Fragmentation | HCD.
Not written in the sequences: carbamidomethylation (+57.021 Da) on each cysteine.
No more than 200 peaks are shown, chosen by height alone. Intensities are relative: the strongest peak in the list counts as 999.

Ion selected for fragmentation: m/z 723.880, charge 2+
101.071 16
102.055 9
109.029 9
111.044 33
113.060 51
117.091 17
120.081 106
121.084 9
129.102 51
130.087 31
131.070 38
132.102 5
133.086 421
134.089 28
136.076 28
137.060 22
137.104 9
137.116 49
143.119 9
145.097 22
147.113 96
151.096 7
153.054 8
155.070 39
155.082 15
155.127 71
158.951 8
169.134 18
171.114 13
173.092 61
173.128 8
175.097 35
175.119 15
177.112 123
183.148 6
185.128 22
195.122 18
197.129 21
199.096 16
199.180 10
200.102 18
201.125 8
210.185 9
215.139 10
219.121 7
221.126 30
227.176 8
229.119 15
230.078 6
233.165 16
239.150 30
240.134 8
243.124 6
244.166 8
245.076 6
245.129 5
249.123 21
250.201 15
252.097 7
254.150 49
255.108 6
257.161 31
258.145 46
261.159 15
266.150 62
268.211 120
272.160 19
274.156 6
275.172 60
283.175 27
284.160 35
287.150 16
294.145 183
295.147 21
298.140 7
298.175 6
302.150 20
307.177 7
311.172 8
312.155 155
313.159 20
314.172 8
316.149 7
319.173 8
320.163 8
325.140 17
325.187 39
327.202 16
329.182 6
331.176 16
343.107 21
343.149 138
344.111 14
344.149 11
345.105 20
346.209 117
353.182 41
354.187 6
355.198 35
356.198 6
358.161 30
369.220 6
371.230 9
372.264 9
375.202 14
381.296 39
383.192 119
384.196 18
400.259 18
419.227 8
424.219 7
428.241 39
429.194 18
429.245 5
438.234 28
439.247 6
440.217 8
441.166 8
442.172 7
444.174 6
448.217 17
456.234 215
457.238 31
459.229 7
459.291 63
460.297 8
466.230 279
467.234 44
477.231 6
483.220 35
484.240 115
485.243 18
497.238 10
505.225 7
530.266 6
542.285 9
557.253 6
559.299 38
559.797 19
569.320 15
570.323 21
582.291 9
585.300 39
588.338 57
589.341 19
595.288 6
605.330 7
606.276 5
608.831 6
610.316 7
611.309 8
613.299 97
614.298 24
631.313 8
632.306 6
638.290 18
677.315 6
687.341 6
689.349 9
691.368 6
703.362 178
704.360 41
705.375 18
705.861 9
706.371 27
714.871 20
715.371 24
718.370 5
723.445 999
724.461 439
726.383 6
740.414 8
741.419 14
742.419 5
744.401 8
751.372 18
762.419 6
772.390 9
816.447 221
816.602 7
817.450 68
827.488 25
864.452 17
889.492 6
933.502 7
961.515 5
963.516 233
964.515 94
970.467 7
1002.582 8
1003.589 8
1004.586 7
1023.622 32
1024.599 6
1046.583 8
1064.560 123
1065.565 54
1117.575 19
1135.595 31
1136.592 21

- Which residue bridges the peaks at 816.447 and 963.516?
  With a residue mass of 147.068, phenylalanine (F) matches the gap of 147.069.

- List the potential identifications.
  1. (-17.03)-QTVATFLDELAQK (0.99)

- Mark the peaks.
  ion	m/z
y_1	147.113
y_2	275.172
y_3	346.209
y_4	459.291
y_5	588.338
y_6	703.362
y_7	816.447
y_8	963.516
y_9	1064.560
y_10	1135.595
b_3	312.155
b_4	383.192
b_5	484.240
b_6	631.313
y_1-H2O	129.102
y_1-NH3	130.087
y_2-H2O	257.161
y_2-NH3	258.145
y_3-NH3	329.182
y_5-H2O	570.323
y_10-H2O++	559.299
y_11-H2O++	608.831
b_3-H2O	294.145
b_5-H2O	466.230
b_6-H2O	613.299
b_7-H2O	726.383
a_3	284.160
a_4	355.198
precursor-H2O++	714.871
precursor-NH3++	715.371
VA-CO internal	143.119
AT-CO internal	145.097
AT-H2O internal	155.082
VA internal	171.114
AT internal	173.092
TV-CO internal	173.128
LA internal	185.128
AQ internal	200.102
TV internal	201.125
LD internal	229.119
FL-CO internal	233.165
DE internal	245.076
TF internal	249.123
TVA-H2O internal	254.150
FL internal	261.159
TVA internal	272.160
ATF-H2O internal	302.150
ELA internal	314.172
ATF internal	320.163
LDE internal	358.161
VATF internal	419.227
TFLD internal	477.231
Q immonium	101.071
E immonium	102.055
F immonium	120.081
F immonium 13C	121.084
b_3-H2O 13C	295.147
b_3 13C	313.159
a_4 13C	356.198
b_4 13C	384.196
y_4 13C	460.297
b_5-H2O 13C	467.234
b_5 13C	485.243
y_10-H2O++ 13C	559.797
y_5 13C	589.341
b_6-H2O 13C	614.298
y_6 13C	704.360
y_7 13C	817.450
y_8 13C	964.515
y_9 13C	1065.565
y_10 13C	1136.592

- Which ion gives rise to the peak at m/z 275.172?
  Ion: y_2. m/z: 275.172. Corresponds to the last 2 residues (QK), charge 1+.

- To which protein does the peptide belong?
  Thimet oligopeptidase (THOP1, P52888), residues 289 to 301.